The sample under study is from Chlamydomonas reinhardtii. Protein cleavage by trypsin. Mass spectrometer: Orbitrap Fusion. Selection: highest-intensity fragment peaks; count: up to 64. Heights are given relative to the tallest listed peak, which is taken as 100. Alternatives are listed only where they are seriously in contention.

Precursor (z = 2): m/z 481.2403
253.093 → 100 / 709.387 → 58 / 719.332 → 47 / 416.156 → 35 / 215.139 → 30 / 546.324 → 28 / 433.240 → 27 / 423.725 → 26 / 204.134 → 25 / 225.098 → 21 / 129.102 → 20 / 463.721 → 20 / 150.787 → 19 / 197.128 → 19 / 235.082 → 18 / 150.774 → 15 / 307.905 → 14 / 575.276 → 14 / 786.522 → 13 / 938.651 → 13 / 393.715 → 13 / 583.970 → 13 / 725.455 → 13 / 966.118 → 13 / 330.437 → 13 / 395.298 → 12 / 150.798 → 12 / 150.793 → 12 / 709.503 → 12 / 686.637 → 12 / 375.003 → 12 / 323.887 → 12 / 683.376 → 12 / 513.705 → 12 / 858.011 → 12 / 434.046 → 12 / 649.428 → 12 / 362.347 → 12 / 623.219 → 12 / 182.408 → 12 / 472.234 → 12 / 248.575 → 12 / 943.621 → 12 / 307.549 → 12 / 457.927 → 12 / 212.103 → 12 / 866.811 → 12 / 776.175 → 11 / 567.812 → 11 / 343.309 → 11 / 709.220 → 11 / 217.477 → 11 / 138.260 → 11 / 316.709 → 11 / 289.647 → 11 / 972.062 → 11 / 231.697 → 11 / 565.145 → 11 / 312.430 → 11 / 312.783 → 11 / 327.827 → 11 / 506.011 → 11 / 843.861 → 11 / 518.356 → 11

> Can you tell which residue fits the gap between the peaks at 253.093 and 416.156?
Gap 163.063: tyrosine (Y), residue mass 163.063.

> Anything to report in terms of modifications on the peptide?
Negative.

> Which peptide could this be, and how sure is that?
  DHYLTQGK 99%

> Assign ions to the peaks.
253.093 b_2; 709.387 y_6; 416.156 b_3; 546.324 y_5; 433.240 y_4; 423.725 y_7²⁺; 204.134 y_2; 225.098 a_2; 129.102 y_1-H2O; 235.082 b_2-H2O; 472.234 precursor-H2O²⁺

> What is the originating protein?
adenylate kinase (CHLRE_01g029750v5, A0A2K3E6L7), residues 213 to 220; it is shared, with other genes numbering 1.

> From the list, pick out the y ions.
y2, y4, y5, y6 and y7.

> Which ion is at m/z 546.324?
m/z 546.324 represents y_5, namely the last 5 residues (LTQGK), charge 1+.